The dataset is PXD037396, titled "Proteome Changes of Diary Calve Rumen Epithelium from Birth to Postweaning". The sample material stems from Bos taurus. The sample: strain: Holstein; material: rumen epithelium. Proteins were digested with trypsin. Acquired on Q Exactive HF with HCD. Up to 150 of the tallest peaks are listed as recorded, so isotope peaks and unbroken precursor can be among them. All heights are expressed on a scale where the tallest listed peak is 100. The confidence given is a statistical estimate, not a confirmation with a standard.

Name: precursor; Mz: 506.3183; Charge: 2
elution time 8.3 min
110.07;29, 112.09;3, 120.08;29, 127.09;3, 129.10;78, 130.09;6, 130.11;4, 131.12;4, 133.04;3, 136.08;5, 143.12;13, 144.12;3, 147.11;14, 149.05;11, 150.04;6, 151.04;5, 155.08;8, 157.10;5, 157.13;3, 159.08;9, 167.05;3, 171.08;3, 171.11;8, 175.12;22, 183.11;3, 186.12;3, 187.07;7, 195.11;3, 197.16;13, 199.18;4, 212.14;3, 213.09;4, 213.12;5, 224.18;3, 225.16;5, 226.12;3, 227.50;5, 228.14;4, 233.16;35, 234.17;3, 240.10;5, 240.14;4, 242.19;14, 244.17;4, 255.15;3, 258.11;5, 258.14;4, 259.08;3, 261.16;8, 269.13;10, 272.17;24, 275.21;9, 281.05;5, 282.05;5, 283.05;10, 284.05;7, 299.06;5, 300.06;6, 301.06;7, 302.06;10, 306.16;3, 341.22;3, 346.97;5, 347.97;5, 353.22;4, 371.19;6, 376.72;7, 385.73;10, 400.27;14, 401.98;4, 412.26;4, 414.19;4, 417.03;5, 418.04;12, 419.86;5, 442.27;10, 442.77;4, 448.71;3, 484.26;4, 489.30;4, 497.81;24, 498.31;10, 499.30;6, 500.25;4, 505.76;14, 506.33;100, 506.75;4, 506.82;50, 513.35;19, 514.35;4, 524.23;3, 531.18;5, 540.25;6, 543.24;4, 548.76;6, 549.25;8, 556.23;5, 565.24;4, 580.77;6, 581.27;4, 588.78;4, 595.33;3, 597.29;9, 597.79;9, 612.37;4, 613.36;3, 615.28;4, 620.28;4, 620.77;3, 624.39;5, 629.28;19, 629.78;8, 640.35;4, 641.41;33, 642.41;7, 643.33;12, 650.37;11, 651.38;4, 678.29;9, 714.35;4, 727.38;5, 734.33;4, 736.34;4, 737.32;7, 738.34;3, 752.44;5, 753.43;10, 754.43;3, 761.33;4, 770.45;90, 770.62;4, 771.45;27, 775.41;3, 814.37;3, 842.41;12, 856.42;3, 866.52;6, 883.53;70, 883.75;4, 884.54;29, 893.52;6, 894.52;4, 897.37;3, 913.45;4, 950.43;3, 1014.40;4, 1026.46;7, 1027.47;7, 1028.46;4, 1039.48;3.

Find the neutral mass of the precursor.
That works out to 1010.622 Da: (m/z − 1.00728) × 2.

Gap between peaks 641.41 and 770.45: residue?
Taking the difference yields 129.04, in agreement with glutamate (E), residue mass 129.04.

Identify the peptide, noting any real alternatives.
KLEQLKPR (0.99)

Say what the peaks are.
112.09 imm R-17, 175.12 y1, 224.18 b2-18, 225.16 b2-17, 242.19 b2, 255.15 y2-17, 272.17 y2, 353.22 b3-18, 376.72 y6-18^2, 385.73 y6^2, 400.27 y3, 442.27 y7^2, 442.77 y7^2 13C, 497.81 prec-17^2, 498.31 prec-17^2 13C, 513.35 y4, 514.35 y4 13C, 612.37 b5, 624.39 y5-17, 641.41 y5, 642.41 y5 13C, 752.44 y6-18, 753.43 y6-17, 754.43 y6-17 13C, 770.45 y6, 771.45 y6 13C, 866.52 y7-17, 883.53 y7, 884.54 y7 13C
Probable second peptide in the scan: IFPGNM[+15.9949]DNNSHKK, charge 3, m/z 506.58; its peaks: 147.11 y1, 261.16 b2, 275.21 y2, 412.26 y3, 499.30 y4, 727.38 y6, 842.41 y7